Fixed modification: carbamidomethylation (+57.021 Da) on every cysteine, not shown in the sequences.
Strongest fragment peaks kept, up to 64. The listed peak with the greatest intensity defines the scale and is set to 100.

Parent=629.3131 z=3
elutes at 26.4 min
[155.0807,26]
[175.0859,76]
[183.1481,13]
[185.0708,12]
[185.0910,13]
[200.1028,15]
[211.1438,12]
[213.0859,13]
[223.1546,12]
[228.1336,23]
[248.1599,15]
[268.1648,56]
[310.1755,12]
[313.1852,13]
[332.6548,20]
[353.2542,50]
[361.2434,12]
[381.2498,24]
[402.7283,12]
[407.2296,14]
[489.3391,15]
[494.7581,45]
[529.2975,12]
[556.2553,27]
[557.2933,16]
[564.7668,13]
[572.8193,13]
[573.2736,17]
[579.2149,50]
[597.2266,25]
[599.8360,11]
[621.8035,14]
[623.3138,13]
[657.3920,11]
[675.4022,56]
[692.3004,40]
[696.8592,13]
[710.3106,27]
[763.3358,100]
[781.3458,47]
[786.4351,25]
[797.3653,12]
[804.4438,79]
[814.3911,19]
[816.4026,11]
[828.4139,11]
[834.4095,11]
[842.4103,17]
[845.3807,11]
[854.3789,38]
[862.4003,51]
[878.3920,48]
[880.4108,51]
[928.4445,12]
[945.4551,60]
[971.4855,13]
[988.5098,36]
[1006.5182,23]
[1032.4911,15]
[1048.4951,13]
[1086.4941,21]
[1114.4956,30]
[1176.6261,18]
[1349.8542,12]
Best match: ETNDHIAVW[Oxidation]EGEKLTK
Chance of being right: 0.90
PTMs: oxidation on W9 | Chemical formula: C82H128N22O29 | Monoisotopic mass: 1884.9218 Da | Cleavages seen: 10 of 15 | Taxon: Flavobacterium johnsoniae | Observed mass: 1884.917 Da
Explained peaks: b2-H2O (213.0859), y2 (248.1599), y3 (361.2434), y7++ (402.7283), y4 (489.3391), y8-H2O++ (494.7581), b5-H2O (579.2149), b5 (597.2266), p-H2O+++ (623.3138), y6-H2O (657.3920), y6 (675.4022), b6-H2O (692.3004), b6 (710.3106), b7 (781.3458), y7-H2O (786.4351), y7 (804.4438), y14++ (828.4139), b8-H2O (862.4003), b8 (880.4108), y8-H2O (988.5098), y8 (1006.5182), y10 (1176.6261)

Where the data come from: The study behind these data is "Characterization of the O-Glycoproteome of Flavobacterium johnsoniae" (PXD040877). The sample was taken from Flavobacterium johnsoniae UW101. Sample details: strain: UW101; extract: SDS-PAGE gel bands, trypsin digest. Enzymatic digestion was performed using trypsin. Instrument | Orbitrap Fusion Lumos.